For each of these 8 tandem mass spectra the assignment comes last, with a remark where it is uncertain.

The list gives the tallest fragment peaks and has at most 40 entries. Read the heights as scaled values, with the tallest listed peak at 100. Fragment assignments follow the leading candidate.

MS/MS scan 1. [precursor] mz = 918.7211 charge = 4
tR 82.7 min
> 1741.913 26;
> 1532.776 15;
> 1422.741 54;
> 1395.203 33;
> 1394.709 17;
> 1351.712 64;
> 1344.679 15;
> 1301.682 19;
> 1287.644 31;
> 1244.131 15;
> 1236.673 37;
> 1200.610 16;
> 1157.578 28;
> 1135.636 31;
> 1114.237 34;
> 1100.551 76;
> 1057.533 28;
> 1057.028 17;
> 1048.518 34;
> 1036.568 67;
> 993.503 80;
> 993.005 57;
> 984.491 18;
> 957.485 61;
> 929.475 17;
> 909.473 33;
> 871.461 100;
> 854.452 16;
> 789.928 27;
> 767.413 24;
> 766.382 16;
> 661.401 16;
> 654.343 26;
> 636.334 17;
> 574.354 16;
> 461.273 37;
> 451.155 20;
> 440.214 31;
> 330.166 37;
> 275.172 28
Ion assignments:
661.401  y5
1301.682  y11
766.382  y13^2
1741.913  y15
871.461  y15^2
957.485  y17^2
993.005  y18^2
1057.028  y19^2
1100.551  y20^2
1200.610  y22^2
1244.131  y23^2
1287.644  y24^2
1394.709  y26^2
1114.237  y32^3
330.166  b3
654.343  b7
984.491  y18-17^2
1048.518  y19-17^2
636.334  b7-18
440.214  internal PGGID
993.503  y18^2 13C
1057.533  y19^2 13C
1395.203  y26^2 13C
Putative peptide: SIEPGGIDITLSSSLSQAGDPITEGNKEPDKTWVK selected as M+2
Probability: 90%
Chemical formula: C159H257N41O58 | Backbone bonds with an ion: 14 of 34 | Protein match: Nuclear receptor coactivator 7 (NCOA7, Q8NI08) | Order not fixed by the main ion series: S1-E3, P4-I7, D8-I9, T10-L11, S14-L15, G19-D20, P21-I22, T23-E24, G25-D30, K31-K35

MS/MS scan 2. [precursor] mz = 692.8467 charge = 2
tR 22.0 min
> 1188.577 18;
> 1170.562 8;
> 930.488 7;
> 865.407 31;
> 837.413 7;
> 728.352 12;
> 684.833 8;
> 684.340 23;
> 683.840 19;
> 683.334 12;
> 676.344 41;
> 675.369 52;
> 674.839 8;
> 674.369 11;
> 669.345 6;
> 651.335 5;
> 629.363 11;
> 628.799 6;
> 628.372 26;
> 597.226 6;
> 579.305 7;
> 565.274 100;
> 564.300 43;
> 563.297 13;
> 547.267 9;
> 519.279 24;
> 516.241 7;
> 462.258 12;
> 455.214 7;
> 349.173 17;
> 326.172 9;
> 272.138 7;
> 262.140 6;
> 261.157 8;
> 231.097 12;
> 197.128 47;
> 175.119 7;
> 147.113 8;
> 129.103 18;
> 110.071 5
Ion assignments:
147.113  y1
519.279  y5
728.352  b6
865.407  b7
129.103  y1-18
516.241  b9-18^2
837.413  a7
683.334  precursor-18^2
683.840  precursor-17^2
110.071  imm H
684.340  precursor-17^2 13C
Putative peptide: ARHFSEHPSTSK selected as M+1
Probability: 60%

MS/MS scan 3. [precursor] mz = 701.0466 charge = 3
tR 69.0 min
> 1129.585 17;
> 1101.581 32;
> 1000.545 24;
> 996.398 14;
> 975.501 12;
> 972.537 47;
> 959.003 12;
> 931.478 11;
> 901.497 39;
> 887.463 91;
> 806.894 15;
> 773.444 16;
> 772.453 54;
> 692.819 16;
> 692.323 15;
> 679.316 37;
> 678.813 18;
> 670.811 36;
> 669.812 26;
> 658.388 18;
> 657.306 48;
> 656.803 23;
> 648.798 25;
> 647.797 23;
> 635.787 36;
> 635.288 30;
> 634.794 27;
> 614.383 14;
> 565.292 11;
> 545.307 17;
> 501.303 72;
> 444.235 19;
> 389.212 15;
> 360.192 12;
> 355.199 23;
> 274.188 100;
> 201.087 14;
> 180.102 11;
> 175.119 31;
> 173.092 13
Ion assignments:
501.303  y4
614.383  y5
772.453  y7
901.497  y8
972.537  y9
1101.581  y10
545.307  b4
658.388  b5
887.463  b7
444.235  b7^2
1000.545  b8
1129.585  b9
565.292  b9^2
173.092  internal EA-28
201.087  internal EA
355.199  internal PEK
360.192  internal PYV
Putative peptide: K[+57.0215]PYVLNDLEAEASLPEKK
Probability: 35%
Not ruled out: [+57.0215]-KPYVLNDLEAEASLPEKK (confidence 20%)
Same sequence; the site is what is uncertain.

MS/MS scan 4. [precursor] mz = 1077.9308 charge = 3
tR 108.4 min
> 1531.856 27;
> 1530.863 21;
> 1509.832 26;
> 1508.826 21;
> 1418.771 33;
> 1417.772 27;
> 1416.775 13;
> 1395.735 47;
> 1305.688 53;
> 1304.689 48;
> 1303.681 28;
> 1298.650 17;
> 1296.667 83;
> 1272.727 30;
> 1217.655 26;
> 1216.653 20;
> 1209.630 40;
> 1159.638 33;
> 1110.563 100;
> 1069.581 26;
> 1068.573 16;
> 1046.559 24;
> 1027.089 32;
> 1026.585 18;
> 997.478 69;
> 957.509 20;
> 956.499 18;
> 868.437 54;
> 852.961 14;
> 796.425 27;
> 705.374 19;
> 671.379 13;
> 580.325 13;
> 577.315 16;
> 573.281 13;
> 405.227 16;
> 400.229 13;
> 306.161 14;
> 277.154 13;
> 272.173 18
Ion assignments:
306.161  y2
405.227  y3
577.315  y5
705.374  y6
868.437  y7
997.478  y8
1110.563  y9
1209.630  y10
1296.667  y11
1395.735  y12
1508.826  y13
277.154  b2
1046.559  b9
1159.638  b10
580.325  b10^2
1272.727  b11
671.379  b12-18^2
796.425  b14-18^2
852.961  b15-18^2
1509.832  y13 13C
Putative peptide: LYLGDKELNIISYSLLVSVLEYQTAVMR selected as M+1
Probability: 90%
Chemical formula: C148H240N34O44S | Backbone bonds with an ion: 15 of 27 | Protein match: Coatomer subunit beta' (COPB2, P35606) | Order not fixed by the main ion series: L1-Y2, L3-N9, S12-L15, T24-A25, M27-R28

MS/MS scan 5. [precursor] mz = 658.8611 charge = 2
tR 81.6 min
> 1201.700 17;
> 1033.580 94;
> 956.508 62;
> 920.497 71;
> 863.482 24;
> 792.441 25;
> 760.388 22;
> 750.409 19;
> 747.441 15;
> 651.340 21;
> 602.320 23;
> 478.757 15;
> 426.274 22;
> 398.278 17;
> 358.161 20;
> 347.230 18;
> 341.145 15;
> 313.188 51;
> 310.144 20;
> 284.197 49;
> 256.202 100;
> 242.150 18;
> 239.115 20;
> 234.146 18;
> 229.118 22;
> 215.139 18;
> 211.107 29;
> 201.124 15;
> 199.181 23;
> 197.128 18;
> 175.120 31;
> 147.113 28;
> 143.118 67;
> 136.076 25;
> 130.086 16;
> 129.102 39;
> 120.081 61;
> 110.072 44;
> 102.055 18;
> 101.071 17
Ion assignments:
147.113  y1
310.144  y2
651.340  y5
750.409  y6
602.320  y10^2
129.102  y1-18
130.086  y1-17
101.071  imm Q
Putative peptide: IPDQLVILDM[+31.9898]K
Probability: 40%

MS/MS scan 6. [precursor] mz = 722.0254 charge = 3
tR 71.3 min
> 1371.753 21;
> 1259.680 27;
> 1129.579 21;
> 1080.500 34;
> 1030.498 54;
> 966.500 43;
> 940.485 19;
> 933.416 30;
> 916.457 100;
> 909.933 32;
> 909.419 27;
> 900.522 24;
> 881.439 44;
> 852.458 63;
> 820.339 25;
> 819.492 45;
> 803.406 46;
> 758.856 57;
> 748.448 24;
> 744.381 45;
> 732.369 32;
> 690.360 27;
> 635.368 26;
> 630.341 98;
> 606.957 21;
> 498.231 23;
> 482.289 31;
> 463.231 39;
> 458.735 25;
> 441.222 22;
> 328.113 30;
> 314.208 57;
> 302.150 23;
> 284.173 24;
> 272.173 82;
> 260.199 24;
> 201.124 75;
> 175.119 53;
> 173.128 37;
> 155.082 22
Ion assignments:
175.119  y1
482.289  y4
744.381  y6
881.439  y7
441.222  y7^2
498.231  b4
Putative peptide: RPEN[+0.9840]SLLEETLHFDHAVR
Probability: 80%

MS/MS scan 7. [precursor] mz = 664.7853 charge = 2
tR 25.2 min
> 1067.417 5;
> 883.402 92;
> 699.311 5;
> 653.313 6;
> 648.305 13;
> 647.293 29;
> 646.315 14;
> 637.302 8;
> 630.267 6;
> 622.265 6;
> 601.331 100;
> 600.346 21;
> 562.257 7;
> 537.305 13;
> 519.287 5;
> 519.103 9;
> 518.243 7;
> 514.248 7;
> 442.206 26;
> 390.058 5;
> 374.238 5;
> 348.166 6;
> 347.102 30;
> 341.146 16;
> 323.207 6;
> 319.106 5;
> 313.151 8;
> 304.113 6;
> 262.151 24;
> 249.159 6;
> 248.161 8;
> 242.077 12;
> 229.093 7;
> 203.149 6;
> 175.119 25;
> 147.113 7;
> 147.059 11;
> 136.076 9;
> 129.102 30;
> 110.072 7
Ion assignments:
175.119  y1
262.151  y2
562.257  y5
699.311  y6
883.402  y8
442.206  y8^2
347.102  b3
1067.417  b10
319.106  a3
110.072  imm H
Putative peptide: GDC[+71.0371]VPSHGQDSR
Probability: 70%

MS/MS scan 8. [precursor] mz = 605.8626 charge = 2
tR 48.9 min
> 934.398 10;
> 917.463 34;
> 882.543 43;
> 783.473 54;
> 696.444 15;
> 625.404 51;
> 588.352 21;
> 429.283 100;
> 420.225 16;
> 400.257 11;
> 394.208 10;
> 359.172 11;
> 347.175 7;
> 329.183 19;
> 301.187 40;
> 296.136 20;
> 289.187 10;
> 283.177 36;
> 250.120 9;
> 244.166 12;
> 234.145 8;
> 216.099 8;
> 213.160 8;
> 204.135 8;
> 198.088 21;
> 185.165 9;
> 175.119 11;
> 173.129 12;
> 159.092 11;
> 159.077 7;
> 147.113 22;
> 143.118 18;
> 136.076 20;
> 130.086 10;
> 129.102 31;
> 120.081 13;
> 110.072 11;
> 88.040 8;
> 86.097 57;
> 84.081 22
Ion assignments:
147.113  y1
429.283  y3
625.404  y5
696.444  y6
783.473  y7
882.543  y8
159.077  b2
216.099  b3
329.183  b4
129.102  y1-18
130.086  y1-17
198.088  b3-18
301.187  a4
185.165  internal IV-28
213.160  internal IV
283.177  internal PK[+57.0215]
84.081  imm K-17
86.097  imm L/I
Putative peptide: GTGIVSAPVPK[+57.0215]K
Probability: 75%

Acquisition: The sample analysed here came from Homo sapiens. The study examines how H3.3K27M oncohistones drive CREB5/ID1 expression to sustain stem-like states in diffuse intrinsic pontine glioma cells, and how CREB5 cooperates with BRG1. Flag-tag immunoprecipitation coupled with mass spectrometry was used to identify interaction partners of a Flag-tagged bait, compared with an empty-vector control. Enzyme used for proteolysis: trypsin. Mass spectrometer Q Exactive HF, fragmentation HCD.